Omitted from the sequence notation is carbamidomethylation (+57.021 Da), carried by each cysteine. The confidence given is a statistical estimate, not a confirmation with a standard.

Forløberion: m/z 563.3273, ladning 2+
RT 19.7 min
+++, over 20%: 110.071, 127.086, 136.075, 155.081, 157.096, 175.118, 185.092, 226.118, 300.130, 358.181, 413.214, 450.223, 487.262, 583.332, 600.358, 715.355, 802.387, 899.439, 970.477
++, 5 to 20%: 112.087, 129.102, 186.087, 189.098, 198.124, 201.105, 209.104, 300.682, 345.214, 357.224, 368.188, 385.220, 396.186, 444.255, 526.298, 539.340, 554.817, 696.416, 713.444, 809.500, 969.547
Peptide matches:
- GGGQIIPTARR (good, 90%)
Modified residues: none | Mass error: -1.2 ppm | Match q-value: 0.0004 | Measured neutral mass: 1124.640 Da | Order not fixed by the main ion series: G1-Q4, P7-R10
Ions assigned: 175.118 [y(1)], 600.358 [y(5)], 583.332 [y(5)-17], 300.130 [b(4)], 413.214 [b(5)], 696.416 [y(6)-17], 385.220 [a(5)], 300.682 [y(5)^2], 713.444 [y(6)], 396.186 [b(5)-17], 554.817 [precursor-17^2], 809.500 [y(7)-17], 526.298 [b(6)], 112.087 [imm. R-17], 357.224 [y(6)^2]
Further peaks fit a co-eluting peptide: GPAPSPMPQSR, charge 2, m/z 562.78; its peaks: 155.081 [b(2)], 226.118 [b(3)], 487.262 [y(4)], 715.355 [y(6)], 802.387 [y(7)], 899.439 [y(8)], 970.477 [y(9)]

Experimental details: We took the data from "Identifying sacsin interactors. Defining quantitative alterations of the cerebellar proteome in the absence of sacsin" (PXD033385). Species in the dataset: Homo sapiens and Mus musculus. The digestion used trypsin. Tandem mass spectra were obtained by HCD.